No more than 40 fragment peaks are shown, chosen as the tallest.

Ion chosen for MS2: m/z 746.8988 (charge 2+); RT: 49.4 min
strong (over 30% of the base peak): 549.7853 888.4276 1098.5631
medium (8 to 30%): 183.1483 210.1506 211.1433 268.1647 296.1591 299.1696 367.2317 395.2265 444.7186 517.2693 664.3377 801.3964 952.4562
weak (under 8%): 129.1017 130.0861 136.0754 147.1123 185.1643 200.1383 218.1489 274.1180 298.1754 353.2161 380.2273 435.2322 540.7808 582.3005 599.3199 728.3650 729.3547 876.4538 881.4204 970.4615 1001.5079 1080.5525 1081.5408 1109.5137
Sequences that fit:
#1 (pyro)-QALVPISHFGGGQAK | 0.99
Modified residues: cyclisation to pyroglutamate on the N-terminus; Molecular formula: C68H105N19O19; Calculated mass: 1491.7834 Da; Matched intensity: 85%; Backbone bonds with an ion: 9 of 14; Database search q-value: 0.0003; Order not shown by the fragments: Q1-L3, G10-Q13
Fragment annotation: 147.1123 = y1 | 218.1489 = y2 | 517.2693 = y6 | 664.3377 = y7 | 801.3964 = y8 | 888.4276 = y9 | 444.7186 = y9++ | 1001.5079 = y10 | 1098.5631 = y11 | 549.7853 = y11++ | 599.3199 = y12++ | 296.1591 = b3 | 395.2265 = b4 | 129.1017 = y1-H2O | 130.0861 = y1-NH3 | 200.1383 = y2-H2O | 1080.5525 = y11-H2O | 1081.5408 = y11-NH3 | 540.7808 = y11-H2O++ | 268.1647 = a3 | 367.2317 = a4 | 183.1483 = int(PI-CO) | 211.1433 = int(PI) | 298.1754 = int(PIS) | 435.2322 = int(PISH) | 582.3005 = int(PISHF)

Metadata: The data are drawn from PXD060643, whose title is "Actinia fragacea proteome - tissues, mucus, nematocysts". The sample was sourced from Actinia fragacea. Protease used: trypsin. For these measurements the instrument was Q Exactive HF.